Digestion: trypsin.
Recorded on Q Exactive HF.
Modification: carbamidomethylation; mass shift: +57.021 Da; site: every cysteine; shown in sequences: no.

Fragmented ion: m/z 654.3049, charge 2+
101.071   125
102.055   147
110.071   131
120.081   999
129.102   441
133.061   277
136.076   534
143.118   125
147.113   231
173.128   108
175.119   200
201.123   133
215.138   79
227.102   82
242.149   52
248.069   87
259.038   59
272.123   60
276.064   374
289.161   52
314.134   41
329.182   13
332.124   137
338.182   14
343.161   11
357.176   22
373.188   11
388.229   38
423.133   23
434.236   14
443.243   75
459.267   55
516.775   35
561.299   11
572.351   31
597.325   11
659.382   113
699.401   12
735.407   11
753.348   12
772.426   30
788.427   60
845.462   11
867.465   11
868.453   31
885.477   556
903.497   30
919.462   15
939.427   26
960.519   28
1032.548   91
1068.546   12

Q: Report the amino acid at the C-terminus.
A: Residue: arginine (R).

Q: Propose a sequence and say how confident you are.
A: DCFPESLAVNR 0.99

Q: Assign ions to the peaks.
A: y1+ = 175.119, y2+ = 289.161, y3+ = 388.229, y4+ = 459.267, y5+ = 572.351, y6+ = 659.382, y7+ = 788.427, y8+ = 885.477, y8++ = 443.243, y9+ = 1032.548, y9++ = 516.775, b2+ = 276.064, b3+ = 423.133, y8-H2O+ = 867.465, y8-NH3+ = 868.453, y8-H2O++ = 434.236, a2+ = 248.069, internal SL-CO = 173.128, internal SL = 201.123, internal PE = 227.102, internal PES = 314.134, internal PESLAV = 597.325, Imm-E = 102.055, Imm-F = 120.081

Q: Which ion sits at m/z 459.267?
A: The peak at m/z 459.267 is the ion y4+, which here means the last 4 residues (AVNR), charge 1+.